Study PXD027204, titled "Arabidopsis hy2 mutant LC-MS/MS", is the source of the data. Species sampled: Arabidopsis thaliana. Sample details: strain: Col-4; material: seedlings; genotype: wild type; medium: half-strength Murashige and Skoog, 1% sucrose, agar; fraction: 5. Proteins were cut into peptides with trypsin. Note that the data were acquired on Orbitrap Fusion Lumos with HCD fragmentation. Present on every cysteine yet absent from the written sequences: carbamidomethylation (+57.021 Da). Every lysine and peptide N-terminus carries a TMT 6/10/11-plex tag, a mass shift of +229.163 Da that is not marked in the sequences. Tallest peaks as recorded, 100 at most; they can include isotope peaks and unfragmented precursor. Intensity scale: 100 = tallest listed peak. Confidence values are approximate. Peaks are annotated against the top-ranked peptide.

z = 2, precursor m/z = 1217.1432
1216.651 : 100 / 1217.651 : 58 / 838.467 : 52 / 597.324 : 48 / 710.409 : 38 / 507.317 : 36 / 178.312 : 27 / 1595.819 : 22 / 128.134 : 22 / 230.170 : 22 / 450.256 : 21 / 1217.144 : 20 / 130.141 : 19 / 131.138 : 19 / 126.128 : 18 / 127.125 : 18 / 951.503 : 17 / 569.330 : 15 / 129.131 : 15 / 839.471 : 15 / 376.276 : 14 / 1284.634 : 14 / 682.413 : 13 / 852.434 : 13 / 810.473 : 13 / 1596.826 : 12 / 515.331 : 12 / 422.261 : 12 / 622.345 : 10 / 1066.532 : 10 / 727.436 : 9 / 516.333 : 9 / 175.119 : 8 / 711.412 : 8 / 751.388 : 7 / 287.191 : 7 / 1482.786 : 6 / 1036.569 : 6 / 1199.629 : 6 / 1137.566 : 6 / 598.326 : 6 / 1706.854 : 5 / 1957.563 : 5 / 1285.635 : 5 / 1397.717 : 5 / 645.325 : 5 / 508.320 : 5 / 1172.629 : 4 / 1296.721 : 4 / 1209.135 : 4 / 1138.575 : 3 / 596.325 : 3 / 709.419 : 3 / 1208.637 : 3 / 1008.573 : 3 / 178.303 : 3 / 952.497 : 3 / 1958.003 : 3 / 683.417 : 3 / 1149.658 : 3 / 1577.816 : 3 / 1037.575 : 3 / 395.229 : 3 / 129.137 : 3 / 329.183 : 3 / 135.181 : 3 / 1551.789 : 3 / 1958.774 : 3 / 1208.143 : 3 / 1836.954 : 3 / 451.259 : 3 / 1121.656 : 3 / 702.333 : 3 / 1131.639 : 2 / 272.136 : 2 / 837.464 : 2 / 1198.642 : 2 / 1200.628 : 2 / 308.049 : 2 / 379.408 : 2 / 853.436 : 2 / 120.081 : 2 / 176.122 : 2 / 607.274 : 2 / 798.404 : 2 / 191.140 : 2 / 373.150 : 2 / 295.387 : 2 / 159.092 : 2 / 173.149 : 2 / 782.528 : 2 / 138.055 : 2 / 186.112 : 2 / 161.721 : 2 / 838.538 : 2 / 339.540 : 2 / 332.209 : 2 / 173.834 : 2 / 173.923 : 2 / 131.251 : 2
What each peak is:
376.276 → y1 +K
507.317 → y2 +M
622.345 → y3 +D
751.388 → y4 +E
852.434 → y5 +T
951.503 → y6 +V
1066.532 → y7 +D
1137.566 → y8 +A
1284.634 → y9 +F
1397.717 → y10 +I
1595.819 → y12 +PT
1836.954 → y14 +IQ
287.191 → b1 +G
450.256 → b2 +Y
597.324 → b3 +F
710.409 → b4 +I
838.467 → b5 +Q
1036.569 → b7 +PT
1149.658 → b8 +I
1296.721 → b9 +F
1482.786 → b11 +AD
1577.816 → y12-H2O
1706.854 → y13-NH3
1131.639 → b8-H2O
422.261 → a2
569.330 → a3
682.413 → a4
810.473 → a5
1008.573 → a7
1121.656 → a8
1208.143 → parent-H2O 2+
1217.144 → parent 2+
645.325 → internal PTIFAD
120.081 → imm. F
230.170 → intact tag
126.128 → tag reporter
127.125 → tag reporter
128.134 → tag reporter
129.131 → tag reporter
129.137 → tag reporter
130.141 → tag reporter
131.138 → tag reporter
451.259 → b2 13C
508.320 → y2 13C
598.326 → b3 13C
683.417 → a4 13C
711.412 → b4 13C
839.471 → b5 13C
853.436 → y5 13C
1037.575 → b7 13C
1138.575 → y8 13C
1208.637 → parent-H2O 2+ 13C
1209.135 → parent-H2O 2+ 13C2
1285.635 → y9 13C
1596.826 → y12 13C
ID: GYFIQPTIFADVTEDMK, probability 99%
PTMs: only the fixed ones | Molecular formula: C107[13C]8H175N21[15N]2O32S | Precursor mass error: +0.6 ppm | Backbone bonds with an ion: 15 of 16 | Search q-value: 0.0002 | Protein's organism: Arabidopsis thaliana | Measured neutral mass: 2432.272 Da | Residues the ladder does not order: P6-T7